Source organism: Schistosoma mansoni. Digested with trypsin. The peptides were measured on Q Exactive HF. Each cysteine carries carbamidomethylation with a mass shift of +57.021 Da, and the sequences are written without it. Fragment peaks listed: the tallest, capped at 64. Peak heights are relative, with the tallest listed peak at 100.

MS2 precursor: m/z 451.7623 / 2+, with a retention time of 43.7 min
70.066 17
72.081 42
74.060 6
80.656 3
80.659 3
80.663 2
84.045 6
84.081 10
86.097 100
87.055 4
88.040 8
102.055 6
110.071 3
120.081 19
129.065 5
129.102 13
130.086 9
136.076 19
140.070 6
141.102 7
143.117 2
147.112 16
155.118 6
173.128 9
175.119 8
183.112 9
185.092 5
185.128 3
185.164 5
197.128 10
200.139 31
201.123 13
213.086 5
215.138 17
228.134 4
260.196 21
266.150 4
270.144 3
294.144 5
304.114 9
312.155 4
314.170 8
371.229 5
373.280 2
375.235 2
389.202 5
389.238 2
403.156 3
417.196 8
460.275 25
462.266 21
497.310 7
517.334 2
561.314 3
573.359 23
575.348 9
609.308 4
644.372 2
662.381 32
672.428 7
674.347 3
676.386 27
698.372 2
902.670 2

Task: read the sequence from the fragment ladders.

The precursor appears at m/z 451.7623 with charge 2+; its neutral mass is 901.510 Da.

The y-ion series, read from the C-terminus, with a start of 19.018 (water plus a proton):
y1 147.112: +128.094 = K
y2 260.196: +113.084 = L/I
y3 389.238: +129.042 = E
y4 460.275: +71.037 = A
y5 573.359: +113.084 = L/I
y6 672.428: +99.069 = V
Step from the last y ion to MH+: 230.09 = tentatively E + T, or M + V, order unknown

That gives [230.09]VLAELK; these steps do not settle the rest. Mass does not tell L from I, so L stands for either.

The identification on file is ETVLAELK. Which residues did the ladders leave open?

230.09 Da is ET, whose residues add up to 230.090.
Peptide mass: 901.512 Da (calculated).

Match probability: 99%
Annotated peaks:
147.112,y1
260.196,y2
389.238,y3
460.275,y4
573.359,y5
672.428,y6
129.102,y1-H2O
130.086,y1-NH3
371.229,y3-H2O
213.086,b2-H2O
312.155,b3-H2O
102.055,a1
314.170,LAE internal
72.081,immonium V
74.060,immonium T
84.045,immonium E-H2O
84.081,immonium K-NH3
86.097,immonium L/I
Probable co-eluting peptide: EISLSSIR [z=2] - y1 175.119, y3 375.235, y4 462.266, y5 575.348, y6 662.381